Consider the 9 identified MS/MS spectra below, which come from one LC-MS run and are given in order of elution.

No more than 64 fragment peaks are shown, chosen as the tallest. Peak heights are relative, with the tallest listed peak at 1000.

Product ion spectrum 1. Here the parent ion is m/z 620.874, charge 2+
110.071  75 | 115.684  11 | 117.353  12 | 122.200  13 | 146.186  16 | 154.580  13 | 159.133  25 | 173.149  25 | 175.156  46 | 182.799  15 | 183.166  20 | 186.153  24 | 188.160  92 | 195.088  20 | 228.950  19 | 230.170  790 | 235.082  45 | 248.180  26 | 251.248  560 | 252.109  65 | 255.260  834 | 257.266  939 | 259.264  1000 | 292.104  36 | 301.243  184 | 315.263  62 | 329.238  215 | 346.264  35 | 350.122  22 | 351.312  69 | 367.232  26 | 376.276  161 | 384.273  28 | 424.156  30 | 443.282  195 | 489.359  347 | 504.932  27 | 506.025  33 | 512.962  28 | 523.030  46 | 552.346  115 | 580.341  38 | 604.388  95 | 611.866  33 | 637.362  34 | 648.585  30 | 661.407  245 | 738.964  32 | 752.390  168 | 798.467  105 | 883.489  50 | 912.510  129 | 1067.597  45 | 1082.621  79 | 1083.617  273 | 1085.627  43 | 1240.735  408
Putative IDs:
* [+229.1629]-VNHGDLK[+229.1629], very high, 99%
Taxon: Pisum sativum
Fragment annotation:
- cleaved tag, 230.17
- prec, 1240.74
- y2, 489.36
- y4, 661.41
- b1, 329.24
- b2, 443.28
- a1, 301.24
- b5, 752.39
- y1, 376.28
- y6, 912.51
- a3, 552.35
- y5, 798.47
- y3, 604.39
- Imm-H, 110.07
- b3, 580.34
- b4, 637.36
- prec-18^2, 611.87
- NHGD internal, 424.16

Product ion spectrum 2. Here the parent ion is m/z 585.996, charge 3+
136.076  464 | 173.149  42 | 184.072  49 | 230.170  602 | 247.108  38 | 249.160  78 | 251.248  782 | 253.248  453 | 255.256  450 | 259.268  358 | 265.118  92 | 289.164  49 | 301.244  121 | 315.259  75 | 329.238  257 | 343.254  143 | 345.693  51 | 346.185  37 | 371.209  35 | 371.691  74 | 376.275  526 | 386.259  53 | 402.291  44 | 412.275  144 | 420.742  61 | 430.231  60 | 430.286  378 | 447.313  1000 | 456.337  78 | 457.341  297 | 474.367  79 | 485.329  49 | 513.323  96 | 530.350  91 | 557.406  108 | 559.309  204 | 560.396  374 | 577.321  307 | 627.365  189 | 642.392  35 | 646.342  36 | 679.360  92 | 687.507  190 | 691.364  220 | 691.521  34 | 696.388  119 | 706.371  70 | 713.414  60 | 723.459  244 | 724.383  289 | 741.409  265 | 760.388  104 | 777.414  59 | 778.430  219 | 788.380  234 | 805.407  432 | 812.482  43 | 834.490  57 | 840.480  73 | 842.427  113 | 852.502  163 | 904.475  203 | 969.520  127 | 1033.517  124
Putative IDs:
* [+229.1629]-VTM[+15.9949]NNVEYLAK[+229.1629], very high, 99%
Taxon: Pisum sativum
Fragment annotation:
- y2, 447.31
- cleaved tag, 230.17
- y1, 376.28
- Imm-Y, 136.08
- b5, 805.41
- b2, 430.29
- y3, 560.40
- b3, 577.32
- b5-64, 741.41
- b1, 329.24
- y4, 723.46
- b5-17, 788.38
- b4, 691.36
- b3-18, 559.31
- b6, 904.48
- b4-64, 627.37
- y5, 852.50
- b2-18, 412.28
- b7-64, 969.52
- b7, 1033.52
- a1, 301.24
- b3-64, 513.32
- b6-64, 840.48
- a5, 777.41
- y5-18, 834.49
- a2, 402.29

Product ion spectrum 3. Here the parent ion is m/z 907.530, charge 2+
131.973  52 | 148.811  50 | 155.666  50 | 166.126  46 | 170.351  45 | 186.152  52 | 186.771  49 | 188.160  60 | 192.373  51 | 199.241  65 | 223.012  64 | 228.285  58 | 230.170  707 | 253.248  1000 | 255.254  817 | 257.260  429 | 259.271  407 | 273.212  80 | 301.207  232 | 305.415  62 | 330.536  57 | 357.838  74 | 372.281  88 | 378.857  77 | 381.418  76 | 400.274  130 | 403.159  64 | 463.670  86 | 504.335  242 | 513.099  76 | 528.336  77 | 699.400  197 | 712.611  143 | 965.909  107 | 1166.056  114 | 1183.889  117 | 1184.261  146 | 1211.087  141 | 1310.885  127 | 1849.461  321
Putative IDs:
* [+229.1629]-AVQGNVGQVLDQK[+229.1629], high, 90%
Taxon: Pisum sativum
Fragment annotation:
- cleaved tag, 230.17
- y2, 504.34
- b1, 301.21
- b5, 699.40
- b2, 400.27
- a2, 372.28
- a1, 273.21
- b3, 528.34

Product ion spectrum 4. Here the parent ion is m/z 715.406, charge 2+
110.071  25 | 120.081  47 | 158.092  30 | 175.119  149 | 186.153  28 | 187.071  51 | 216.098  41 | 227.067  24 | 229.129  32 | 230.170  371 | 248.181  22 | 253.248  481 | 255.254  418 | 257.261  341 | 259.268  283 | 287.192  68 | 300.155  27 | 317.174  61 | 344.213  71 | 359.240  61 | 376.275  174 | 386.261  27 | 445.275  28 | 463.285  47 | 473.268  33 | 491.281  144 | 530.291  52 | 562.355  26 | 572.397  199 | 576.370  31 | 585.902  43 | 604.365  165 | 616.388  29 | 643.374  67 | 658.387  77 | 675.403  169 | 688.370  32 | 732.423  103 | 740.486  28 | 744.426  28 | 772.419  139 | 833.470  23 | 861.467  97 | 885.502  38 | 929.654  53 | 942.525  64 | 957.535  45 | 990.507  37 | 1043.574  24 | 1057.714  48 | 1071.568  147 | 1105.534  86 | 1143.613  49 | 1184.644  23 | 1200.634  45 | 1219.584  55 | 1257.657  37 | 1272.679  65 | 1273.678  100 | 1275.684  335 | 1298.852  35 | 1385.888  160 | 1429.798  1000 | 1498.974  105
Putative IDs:
* [+229.1629]-GWGLELGELAR, very high, 99%
Fragment annotation:
- prec, 1429.80
- cleaved tag, 230.17
- y1, 175.12
- b8, 1071.57
- b5, 772.42
- y6, 658.39
- b1, 287.19
- b4, 643.37
- b7, 942.53
- y3, 359.24
- b3, 530.29
- y10, 1143.61
- y9, 957.54
- b6, 885.50
- b2, 473.27
- y2-17, 229.13
- y1-17, 158.09
- a5, 744.43
- a2, 445.28
- a8, 1043.57
- b9, 1184.64

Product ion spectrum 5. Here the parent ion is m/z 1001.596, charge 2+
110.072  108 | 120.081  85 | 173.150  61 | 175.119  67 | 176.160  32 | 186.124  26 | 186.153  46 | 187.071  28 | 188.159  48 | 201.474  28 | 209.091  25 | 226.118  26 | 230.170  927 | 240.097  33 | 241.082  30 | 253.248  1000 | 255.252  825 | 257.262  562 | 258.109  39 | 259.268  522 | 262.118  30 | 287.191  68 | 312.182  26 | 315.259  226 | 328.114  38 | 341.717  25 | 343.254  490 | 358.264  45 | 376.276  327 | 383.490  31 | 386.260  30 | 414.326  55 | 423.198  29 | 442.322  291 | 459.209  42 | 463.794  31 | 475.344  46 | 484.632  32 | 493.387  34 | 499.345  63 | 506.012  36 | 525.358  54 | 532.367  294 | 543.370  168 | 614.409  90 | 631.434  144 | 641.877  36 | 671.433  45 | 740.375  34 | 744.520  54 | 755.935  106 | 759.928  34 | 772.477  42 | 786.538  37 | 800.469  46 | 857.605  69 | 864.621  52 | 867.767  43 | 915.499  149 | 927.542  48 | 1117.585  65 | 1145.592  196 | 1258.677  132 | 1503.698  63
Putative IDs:
* [+229.1629]-LVTAGEDTELLVGVK[+229.1629], very high, 99%
Taxon: Pisum sativum
Fragment annotation:
- cleaved tag, 230.17
- b1, 343.25
- y1, 376.28
- y3, 532.37
- b2, 442.32
- a1, 315.26
- b9, 1145.59
- b3, 543.37
- b7, 915.50
- y4, 631.43
- b10, 1258.68
- b4, 614.41
- y6, 857.61
- a2, 414.33
- b3-18, 525.36
- y5, 744.52
- y2, 475.34
- b6, 800.47
- b5, 671.43
- y1-18, 358.26
- a6, 772.48
- DTEL internal, 459.21
- AGE internal, 258.11
- AGE-18 internal, 240.10

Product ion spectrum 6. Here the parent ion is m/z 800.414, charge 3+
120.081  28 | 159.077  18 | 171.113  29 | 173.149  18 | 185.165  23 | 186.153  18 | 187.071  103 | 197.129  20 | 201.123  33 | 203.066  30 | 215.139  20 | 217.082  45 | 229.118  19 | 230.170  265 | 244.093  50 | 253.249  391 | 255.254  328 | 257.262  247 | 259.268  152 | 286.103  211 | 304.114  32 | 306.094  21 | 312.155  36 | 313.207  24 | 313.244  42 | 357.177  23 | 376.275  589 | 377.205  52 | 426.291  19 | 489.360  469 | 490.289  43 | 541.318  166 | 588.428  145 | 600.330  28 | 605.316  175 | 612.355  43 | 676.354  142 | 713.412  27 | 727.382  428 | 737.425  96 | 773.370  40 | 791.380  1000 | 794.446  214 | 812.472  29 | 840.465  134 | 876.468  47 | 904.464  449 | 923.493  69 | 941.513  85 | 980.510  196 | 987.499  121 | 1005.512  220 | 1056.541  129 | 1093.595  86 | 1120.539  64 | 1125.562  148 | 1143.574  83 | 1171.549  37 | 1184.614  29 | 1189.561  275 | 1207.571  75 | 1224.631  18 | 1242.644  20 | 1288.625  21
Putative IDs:
* [+229.1629]-M[+15.9949]LDADITDSVIGEGC[+45.9877]VIK[+229.1629], high, 90%
Fragment annotation:
- b5, 791.38
- y1, 376.28
- y2, 489.36
- b6, 904.46
- b5-64, 727.38
- b9-18, 1189.56
- cleaved tag, 230.17
- b7, 1005.51
- y5, 794.45
- TDS-18 internal, 286.10
- y7, 980.51
- b3, 605.32
- b3-64, 541.32
- y3, 588.43
- b4, 676.35
- b6-64, 840.47
- b8-64, 1056.54
- b7-18, 987.50
- DA internal, 187.07
- y4, 737.43
- y8, 1093.60
- b7-64, 941.51
- b9-64, 1143.57
- b9, 1207.57
- y6, 923.49
- b8, 1120.54
- b1, 377.21
- GEG internal, 244.09
- a6, 876.47
- TD internal, 217.08
- b4-64, 612.36
- b2, 490.29
- b5-18, 773.37
- LD-28 internal, 201.12
- TDS internal, 304.11
- DS internal, 203.07
- IG internal, 171.11
- IGEG internal, 357.18
- GC[+45.9877]V internal, 306.09
- b10-18, 1288.63
- IT internal, 215.14
- IT-18 internal, 197.13
- b10-64, 1242.64
- b2-64, 426.29
- LD internal, 229.12
- DA-28 internal, 159.08

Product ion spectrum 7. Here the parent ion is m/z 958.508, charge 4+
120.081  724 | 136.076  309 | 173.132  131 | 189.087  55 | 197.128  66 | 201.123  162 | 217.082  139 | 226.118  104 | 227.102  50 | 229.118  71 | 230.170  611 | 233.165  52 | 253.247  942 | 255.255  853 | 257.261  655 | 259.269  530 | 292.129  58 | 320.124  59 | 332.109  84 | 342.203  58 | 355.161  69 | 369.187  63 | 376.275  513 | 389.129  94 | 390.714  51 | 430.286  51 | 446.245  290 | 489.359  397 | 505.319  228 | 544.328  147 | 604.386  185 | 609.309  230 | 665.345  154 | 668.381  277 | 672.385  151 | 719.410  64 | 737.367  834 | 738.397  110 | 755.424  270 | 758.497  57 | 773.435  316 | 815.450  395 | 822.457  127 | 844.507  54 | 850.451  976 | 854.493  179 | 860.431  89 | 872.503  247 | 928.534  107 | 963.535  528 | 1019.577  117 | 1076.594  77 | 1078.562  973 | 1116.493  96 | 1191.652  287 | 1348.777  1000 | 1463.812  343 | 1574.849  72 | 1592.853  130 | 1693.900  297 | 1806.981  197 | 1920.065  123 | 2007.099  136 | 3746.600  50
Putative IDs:
* [+229.1629]-TDYQLIDISEDGFVSLLTENGNTK[+229.1629]DDLK[+229.1629], high, 90%
Fragment annotation:
- y8, 1348.78
- b5, 850.45
- b7, 1078.56
- b4, 737.37
- Imm-F, 120.08
- cleaved tag, 230.17
- b6, 963.54
- y1, 376.28
- y2, 489.36
- Imm-Y, 136.08
- b2, 446.25
- b8, 1191.65
- b3, 609.31
- y3, 604.39
- IS internal, 201.12
- SE internal, 217.08
- a5, 822.46
- SEDG internal, 389.13
- SED internal, 332.11
- y10-17, 1574.85
- ID internal, 229.12
- y4, 719.41
- DGF internal, 320.12
- LID internal, 342.20
- YQ internal, 292.13
- SE-28 internal, 189.09

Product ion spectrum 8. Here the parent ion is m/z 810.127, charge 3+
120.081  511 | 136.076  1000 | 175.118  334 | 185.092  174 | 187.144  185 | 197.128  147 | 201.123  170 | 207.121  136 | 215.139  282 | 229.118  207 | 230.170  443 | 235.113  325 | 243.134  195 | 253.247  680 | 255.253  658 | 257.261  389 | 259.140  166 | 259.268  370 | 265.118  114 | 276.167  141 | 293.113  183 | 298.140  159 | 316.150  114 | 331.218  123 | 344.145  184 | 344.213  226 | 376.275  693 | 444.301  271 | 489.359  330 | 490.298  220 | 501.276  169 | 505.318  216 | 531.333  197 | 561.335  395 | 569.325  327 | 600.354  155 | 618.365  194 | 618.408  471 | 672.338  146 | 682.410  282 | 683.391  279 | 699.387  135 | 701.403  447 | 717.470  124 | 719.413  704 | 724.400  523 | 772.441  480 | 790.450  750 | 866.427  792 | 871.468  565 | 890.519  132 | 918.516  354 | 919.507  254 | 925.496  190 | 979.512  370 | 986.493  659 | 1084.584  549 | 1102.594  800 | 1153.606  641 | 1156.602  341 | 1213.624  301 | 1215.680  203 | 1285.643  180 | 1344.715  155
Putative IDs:
* [+229.1629]-AFMTADLPHELIELLEK[+229.1629], high, 90%
Fragment annotation:
- b6, 866.43
- y1, 376.28
- Imm-F, 120.08
- y3, 618.41
- cleaved tag, 230.17
- b7, 979.51
- b9, 1213.62
- y2, 505.32

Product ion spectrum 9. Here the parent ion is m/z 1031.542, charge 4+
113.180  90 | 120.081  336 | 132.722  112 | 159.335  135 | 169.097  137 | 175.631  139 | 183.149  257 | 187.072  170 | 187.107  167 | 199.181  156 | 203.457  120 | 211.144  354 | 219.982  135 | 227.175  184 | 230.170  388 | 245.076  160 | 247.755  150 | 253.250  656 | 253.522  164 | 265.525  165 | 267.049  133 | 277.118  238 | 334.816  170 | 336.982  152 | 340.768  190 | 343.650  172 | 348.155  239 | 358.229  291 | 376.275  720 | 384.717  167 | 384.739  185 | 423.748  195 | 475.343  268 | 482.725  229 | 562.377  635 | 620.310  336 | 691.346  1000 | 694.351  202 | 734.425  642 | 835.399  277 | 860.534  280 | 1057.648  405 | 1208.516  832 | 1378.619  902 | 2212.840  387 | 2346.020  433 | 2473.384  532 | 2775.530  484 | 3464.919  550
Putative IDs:
* [+229.1629]-QC[+45.9877]LASGEEDVAIIAFEIFDELIESPAPLLGDSVK[+229.1629], high, 90%
Fragment annotation:
- b4, 691.35
- b11, 1378.62
- b9, 1208.52
- y1, 376.28
- y5, 734.43
- y3, 562.38
- y8, 1057.65
- cleaved tag, 230.17
- PL internal, 211.14
- Imm-F, 120.08
- b3, 620.31
- b1, 358.23
- b6, 835.40
- y2, 475.34
- PL-28 internal, 183.15
- AFE internal, 348.16
- FE internal, 277.12
- II internal, 227.18
- GE internal, 187.07
- SV internal, 187.11
- ED internal, 245.08
- II-28 internal, 199.18
- PA internal, 169.10

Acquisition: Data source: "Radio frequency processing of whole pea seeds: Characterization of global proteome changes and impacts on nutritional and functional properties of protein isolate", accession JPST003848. The sample was taken from Lathyrus oleraceus subsp. oleraceus. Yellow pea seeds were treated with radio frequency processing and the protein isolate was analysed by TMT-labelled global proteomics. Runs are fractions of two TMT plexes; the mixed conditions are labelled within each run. Experimental condition: material: seed protein isolate. The peptides result from digestion with trypsin. These spectra were measured on Q Exactive.